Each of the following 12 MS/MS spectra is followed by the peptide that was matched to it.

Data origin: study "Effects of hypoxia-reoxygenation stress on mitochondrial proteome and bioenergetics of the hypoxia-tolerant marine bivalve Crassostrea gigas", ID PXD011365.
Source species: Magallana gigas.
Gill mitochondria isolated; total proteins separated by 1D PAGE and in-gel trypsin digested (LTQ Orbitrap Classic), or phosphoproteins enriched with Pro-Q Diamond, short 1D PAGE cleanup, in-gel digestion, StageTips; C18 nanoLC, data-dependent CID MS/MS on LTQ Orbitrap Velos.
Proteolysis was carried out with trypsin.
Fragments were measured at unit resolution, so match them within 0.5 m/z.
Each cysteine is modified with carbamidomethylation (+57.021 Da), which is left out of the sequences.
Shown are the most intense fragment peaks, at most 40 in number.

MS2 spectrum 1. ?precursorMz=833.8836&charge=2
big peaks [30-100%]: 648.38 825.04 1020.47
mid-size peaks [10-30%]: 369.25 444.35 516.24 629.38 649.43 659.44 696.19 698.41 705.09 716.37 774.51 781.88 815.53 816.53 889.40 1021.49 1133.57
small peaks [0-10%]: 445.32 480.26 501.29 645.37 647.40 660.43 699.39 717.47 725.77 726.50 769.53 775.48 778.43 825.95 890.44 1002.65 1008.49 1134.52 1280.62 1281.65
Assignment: EEQFLMDDSKPAEK
Confidence: 99%
Share of listed intensity explained: 62%
Measured neutral mass: 1665.753 Da
Residues the ladder does not order: S9-K10, P11-K14
Peak identities: 444.35 = y4; 659.44 = y6; 774.51 = y7; 889.40 = y8; 1020.47 = y9; 1133.57 = y10; 1280.62 = y11; 705.09 = y12^2+; 769.53 = y13^2+; 647.40 = b5; 778.43 = b6; 1008.49 = b8; 1002.65 = y9-18; 369.25 = b3-18; 516.24 = b4-18; 629.38 = b5-18; 825.04 = precursor-18^2+; 660.43 = y6 isotope; 775.48 = y7 isotope; 890.44 = y8 isotope; 1021.49 = y9 isotope; 1134.52 = y10 isotope; 1281.65 = y11 isotope

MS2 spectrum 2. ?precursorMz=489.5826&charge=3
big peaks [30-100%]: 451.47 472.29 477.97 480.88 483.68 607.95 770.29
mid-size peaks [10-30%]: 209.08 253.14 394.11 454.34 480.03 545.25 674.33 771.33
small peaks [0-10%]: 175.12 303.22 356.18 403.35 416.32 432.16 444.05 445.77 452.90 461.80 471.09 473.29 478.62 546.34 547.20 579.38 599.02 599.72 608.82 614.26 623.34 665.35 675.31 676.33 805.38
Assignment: DHGQLNKEEIQR
Confidence: 99%
Share of listed intensity explained: 38%
Measured neutral mass: 1465.726 Da
Residues the ladder does not order: Q4-N6
Peak identities: 175.12 = y1; 303.22 = y2; 416.32 = y3; 209.08 = y3^2+; 545.25 = y4; 674.33 = y5; 579.38 = y9^2+; 607.95 = y10^2+; 676.33 = y11^2+; 451.47 = y11^3+; 253.14 = b2; 665.35 = b6; 461.80 = b8^2+; 452.90 = b8-18^2+; 483.68 = precursor-18^3+; 675.31 = y5 isotope

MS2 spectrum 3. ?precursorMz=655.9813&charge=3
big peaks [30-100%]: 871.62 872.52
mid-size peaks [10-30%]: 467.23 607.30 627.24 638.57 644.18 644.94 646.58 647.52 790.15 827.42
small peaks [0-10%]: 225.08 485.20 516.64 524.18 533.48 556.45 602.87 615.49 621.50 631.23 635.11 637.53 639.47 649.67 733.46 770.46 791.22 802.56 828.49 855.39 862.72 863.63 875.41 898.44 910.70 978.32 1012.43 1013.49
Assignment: SHYNIFSEIDDQNKQK
Confidence: 99%
Share of listed intensity explained: 42%
Measured neutral mass: 1964.922 Da
Residues the ladder does not order: S1-H2, N4-F6, S7-E8, D10-Q15
Peak identities: 875.41 = y7; 602.87 = y10^2+; 790.15 = y13^2+; 871.62 = y14^2+; 225.08 = b2; 978.32 = b8; 910.70 = b15^2+; 607.30 = b15^3+; 485.20 = b4-17; 627.24 = y15^3+ or y5-18; 862.72 = y14-18^2+ or y14-17^2+

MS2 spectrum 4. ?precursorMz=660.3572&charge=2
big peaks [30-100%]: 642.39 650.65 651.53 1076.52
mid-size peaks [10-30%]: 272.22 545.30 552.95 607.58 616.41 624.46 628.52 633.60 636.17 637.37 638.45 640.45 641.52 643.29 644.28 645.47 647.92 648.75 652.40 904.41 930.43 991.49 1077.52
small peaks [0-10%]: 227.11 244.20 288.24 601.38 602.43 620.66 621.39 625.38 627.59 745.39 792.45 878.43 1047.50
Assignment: SRPTSYIVSPGR
Confidence: 99%
Share of listed intensity explained: 29%
Measured neutral mass: 1318.700 Da
Residues the ladder does not order: S1-R2, P3-T4, S5-Y6, I7-V8, P10-R12
Peak identities: 628.52 = y6; 878.43 = y8; 1076.52 = y10; 244.20 = b2; 904.41 = b8; 991.49 = b9; 227.11 = b2-17; 651.53 = precursor-18^2+; 1077.52 = y10 isotope

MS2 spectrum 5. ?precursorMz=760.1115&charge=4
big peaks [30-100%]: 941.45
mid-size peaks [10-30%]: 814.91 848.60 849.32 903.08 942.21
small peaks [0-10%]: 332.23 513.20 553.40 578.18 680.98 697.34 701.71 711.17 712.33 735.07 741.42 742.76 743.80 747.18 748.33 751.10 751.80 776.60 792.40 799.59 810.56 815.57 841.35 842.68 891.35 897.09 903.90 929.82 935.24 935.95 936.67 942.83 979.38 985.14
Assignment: SEDYTDTWNFLENRLEDVVSAGHLAR
Confidence: 90%
Share of listed intensity explained: 56%
Measured neutral mass: 3036.417 Da
Residues the ladder does not order: S1-E2, T7-L15, E16-R26
Peak identities: 814.91 = y21^3+; 848.60 = y22^3+; 903.08 = y23^3+; 941.45 = y24^3+; 332.23 = b3; 711.17 = b6; 942.83 = b15^2+; 712.33 = b6 isotope

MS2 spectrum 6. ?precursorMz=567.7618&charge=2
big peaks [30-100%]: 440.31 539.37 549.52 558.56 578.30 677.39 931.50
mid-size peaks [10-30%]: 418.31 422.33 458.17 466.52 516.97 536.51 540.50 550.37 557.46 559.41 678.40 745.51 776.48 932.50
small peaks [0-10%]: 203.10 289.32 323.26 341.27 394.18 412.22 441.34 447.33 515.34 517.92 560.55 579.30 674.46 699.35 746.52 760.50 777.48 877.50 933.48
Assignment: EGATVVCGGER
Confidence: 99%
Share of listed intensity explained: 65%
Measured neutral mass: 1133.509 Da
Residues the ladder does not order: E1-A3, G8-R11
Peak identities: 418.31 = y4; 578.30 = y5; 677.39 = y6; 776.48 = y7; 877.50 = y8; 458.17 = b5; 557.46 = b6; 931.50 = y9-17; 341.27 = b4-18; 440.31 = b5-18; 539.37 = b6-18; 699.35 = b7-18; 558.56 = precursor-18^2+; 441.34 = b5-18 isotope; 540.50 = b6-18 isotope; 579.30 = y5 isotope; 678.40 = y6 isotope; 777.48 = y7 isotope; 932.50 = y9-17 isotope

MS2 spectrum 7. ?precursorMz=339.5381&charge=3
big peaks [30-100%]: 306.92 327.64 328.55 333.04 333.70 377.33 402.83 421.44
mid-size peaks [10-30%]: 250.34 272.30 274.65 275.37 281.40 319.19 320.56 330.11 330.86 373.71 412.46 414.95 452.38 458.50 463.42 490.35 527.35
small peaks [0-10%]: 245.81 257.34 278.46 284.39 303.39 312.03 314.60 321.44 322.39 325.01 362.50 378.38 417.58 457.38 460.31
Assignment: TSKPIITEK
Confidence: 85%
Share of listed intensity explained: 23%
Measured neutral mass: 1015.592 Da
Residues the ladder does not order: K3-I5, T7-K9
Peak identities: 377.33 = y3; 490.35 = y4; 245.81 = y4^2+; 414.95 = y7^2+; 458.50 = y8^2+; 527.35 = b5; 333.70 = precursor-18^3+; 378.38 = y3 isotope

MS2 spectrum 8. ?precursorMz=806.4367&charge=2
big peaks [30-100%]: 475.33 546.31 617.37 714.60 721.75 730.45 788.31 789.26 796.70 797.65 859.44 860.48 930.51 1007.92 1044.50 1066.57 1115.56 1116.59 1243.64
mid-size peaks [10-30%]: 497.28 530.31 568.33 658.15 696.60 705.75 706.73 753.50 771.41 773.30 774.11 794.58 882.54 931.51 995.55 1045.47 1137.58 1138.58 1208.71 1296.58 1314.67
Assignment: IALAQANAELAAAQEK
Confidence: 99%
Share of listed intensity explained: 74%
Measured neutral mass: 1610.859 Da
Residues the ladder does not order: I1-A2, Q14-K16
Peak identities: 475.33 = y4; 546.31 = y5; 617.37 = y6; 730.45 = y7; 859.44 = y8; 930.51 = y9; 1044.50 = y10; 1115.56 = y11; 1243.64 = y12; 1314.67 = y13; 658.15 = y13^2+; 714.60 = y14^2+; 497.28 = b5; 568.33 = b6; 753.50 = b8; 882.54 = b9; 995.55 = b10; 1066.57 = b11; 1137.58 = b12; 1208.71 = b13; 1296.58 = y13-18; 797.65 = precursor-18^2+; 860.48 = y8 isotope; 931.51 = y9 isotope; 1045.47 = y10 isotope; 1116.59 = y11 isotope; 1138.58 = b12 isotope

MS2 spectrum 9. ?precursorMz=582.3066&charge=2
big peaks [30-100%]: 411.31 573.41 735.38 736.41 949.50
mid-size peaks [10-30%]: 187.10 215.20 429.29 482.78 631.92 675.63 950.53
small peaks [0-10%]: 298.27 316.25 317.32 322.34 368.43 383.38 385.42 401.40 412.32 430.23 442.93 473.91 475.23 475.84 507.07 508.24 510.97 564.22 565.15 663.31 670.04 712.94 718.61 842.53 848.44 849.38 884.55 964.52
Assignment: TITLPSNDFR
Confidence: 90%
Share of listed intensity explained: 76%
Measured neutral mass: 1162.599 Da
Residues the ladder does not order: T1-I2, P5-D8, F9-R10
Peak identities: 322.34 = y2; 735.38 = y6; 368.43 = y6^2+; 848.44 = y7; 949.50 = y8; 475.23 = y8^2+; 215.20 = b2; 316.25 = b3; 429.29 = b4; 842.53 = b8; 298.27 = b3-18; 411.31 = b4-18; 187.10 = a2; 401.40 = a4; 573.41 = precursor-18^2+; 430.23 = b4 isotope; 736.41 = y6 isotope; 849.38 = y7 isotope; 950.53 = y8 isotope

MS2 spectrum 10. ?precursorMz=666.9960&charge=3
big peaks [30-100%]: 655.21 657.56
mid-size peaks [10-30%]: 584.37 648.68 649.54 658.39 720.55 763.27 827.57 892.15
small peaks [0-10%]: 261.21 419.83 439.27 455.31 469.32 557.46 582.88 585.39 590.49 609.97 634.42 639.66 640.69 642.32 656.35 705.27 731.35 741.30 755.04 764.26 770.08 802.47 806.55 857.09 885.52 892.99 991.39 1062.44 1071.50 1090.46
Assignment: VFHADGNPVNINMVTENK
Confidence: 90%
Share of listed intensity explained: 13%
Protein's organism: Magallana gigas
Measured neutral mass: 1997.966 Da
Residues the ladder does not order: V1-A4, D5-N7, N10-I11, N12-M13, T15-E16, N17-K18
Peak identities: 261.21 = y2; 590.49 = y5; 1062.44 = y9; 455.31 = b4; 741.30 = b7; 419.83 = b8^2+; 469.32 = b9^2+; 582.88 = b11^2+; 705.27 = b13^2+; 755.04 = b14^2+

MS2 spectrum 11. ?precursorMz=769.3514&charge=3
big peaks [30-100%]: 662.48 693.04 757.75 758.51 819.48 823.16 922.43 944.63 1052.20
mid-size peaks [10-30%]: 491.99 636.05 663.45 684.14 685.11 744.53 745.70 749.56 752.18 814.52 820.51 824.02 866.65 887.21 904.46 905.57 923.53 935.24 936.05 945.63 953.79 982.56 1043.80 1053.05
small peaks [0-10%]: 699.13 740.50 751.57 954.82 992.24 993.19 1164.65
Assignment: GFTLDQFINQCYGNTEDVGK
Confidence: 90%
Share of listed intensity explained: 52%
Measured neutral mass: 2305.032 Da
Residues the ladder does not order: G1-L4, G13-K20
Peak identities: 819.48 = y8; 982.56 = y9; 491.99 = y9^2+; 636.05 = y11^2+; 693.04 = y12^2+; 749.56 = y13^2+; 823.16 = y14^2+; 887.21 = y15^2+; 944.63 = y16^2+; 662.48 = b6; 922.43 = b8; 1164.65 = b10; 904.46 = b8-18; 744.53 = b12^2+ or y7-18; 820.51 = y8 isotope; 923.53 = b8 isotope

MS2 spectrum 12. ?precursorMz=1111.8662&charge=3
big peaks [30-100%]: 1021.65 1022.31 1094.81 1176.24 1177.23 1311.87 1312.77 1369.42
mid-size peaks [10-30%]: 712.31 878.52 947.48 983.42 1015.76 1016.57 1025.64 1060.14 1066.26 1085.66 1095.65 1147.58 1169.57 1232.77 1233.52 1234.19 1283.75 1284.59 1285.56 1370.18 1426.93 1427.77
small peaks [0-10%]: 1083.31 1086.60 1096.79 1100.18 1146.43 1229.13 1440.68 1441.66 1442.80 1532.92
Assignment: VGDPLDDGTLYGPLHSQQGVDQYFAALEEAK
Confidence: 90%
Share of listed intensity explained: 64%
Measured neutral mass: 3332.577 Da
Residues the ladder does not order: V1-G2, P4-L5, G8-T9, P13-Q18, G19-V20, Q22-Y23, F24-K31
Peak identities: 878.52 = y8; 1169.57 = y10; 1284.59 = y11; 1440.68 = y13; 1066.26 = y19^2+; 1094.81 = y20^2+; 1176.24 = y21^2+; 1232.77 = y22^2+; 1311.87 = y24^2+; 1369.42 = y25^2+; 1426.93 = y26^2+; 1021.65 = y28^3+; 1060.14 = y29^3+; 712.31 = b7; 983.42 = b10; 1146.43 = b11; 947.48 = b18^2+; 1025.64 = b20^2+; 1083.31 = b21^2+; 1085.66 = y20-18^2+; 1016.57 = b20-18^2+; 1285.56 = y11 isotope; 1441.66 = y13 isotope